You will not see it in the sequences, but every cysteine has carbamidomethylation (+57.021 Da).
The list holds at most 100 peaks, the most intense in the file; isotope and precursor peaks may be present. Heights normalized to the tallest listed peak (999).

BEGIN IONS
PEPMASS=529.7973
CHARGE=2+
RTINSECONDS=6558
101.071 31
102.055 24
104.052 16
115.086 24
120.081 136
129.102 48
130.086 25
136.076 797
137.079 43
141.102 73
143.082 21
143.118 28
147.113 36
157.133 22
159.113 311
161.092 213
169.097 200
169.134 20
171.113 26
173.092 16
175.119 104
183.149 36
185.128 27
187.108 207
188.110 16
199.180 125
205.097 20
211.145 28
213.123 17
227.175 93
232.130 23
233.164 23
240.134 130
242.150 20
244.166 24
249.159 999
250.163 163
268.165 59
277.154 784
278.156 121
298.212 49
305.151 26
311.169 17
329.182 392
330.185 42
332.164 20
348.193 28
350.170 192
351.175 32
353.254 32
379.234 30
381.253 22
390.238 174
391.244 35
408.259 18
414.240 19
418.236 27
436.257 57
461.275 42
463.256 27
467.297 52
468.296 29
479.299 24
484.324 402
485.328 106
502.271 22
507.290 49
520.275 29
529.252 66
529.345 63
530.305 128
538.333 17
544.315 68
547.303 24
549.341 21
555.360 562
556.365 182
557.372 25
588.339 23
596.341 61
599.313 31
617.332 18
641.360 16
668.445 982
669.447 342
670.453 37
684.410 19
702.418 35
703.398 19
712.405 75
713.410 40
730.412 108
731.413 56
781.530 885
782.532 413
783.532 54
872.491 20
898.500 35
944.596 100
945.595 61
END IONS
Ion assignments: 136.076 is Y immonium; 329.182 is y(4); 159.113 is a(2); 161.092 is y(2); 187.108 is b(2); 169.097 is b(2)-18; 350.170 is b(3); 240.134 is internal-PAA; 730.412 is b(7); 712.405 is b(7)-18; 596.341 is y(7); 268.165 is internal-IGP; 731.413 is b(7) M+1; 137.079 is Y immonium M+1; 330.185 is y(4) M+1; 713.410 is b(7)-18 M+1; 898.500 is b(9); 702.418 is a(7); 351.175 is b(3) M+1; 599.313 is b(6)-18; 379.234 is internal-PLPA; 520.275 is b(5); 463.256 is b(4); 232.130 is y(3); 502.271 is b(5)-18; 143.082 is y(2)-18; 332.164 is b(3)-18; 872.491 is y(9); 617.332 is b(6); 311.169 is y(4)-18; 188.110 is b(2) M+1
Possible sequences:
1) SVYIGPLPAAA (99%)
Molecular formula: C50H79N11O14
Explained intensity: 28%
Bond coverage: 8 of 10
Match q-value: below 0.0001

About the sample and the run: Cleavage enzyme: trypsin. Spectra were recorded on Orbitrap Exploris 480 using HCD fragmentation.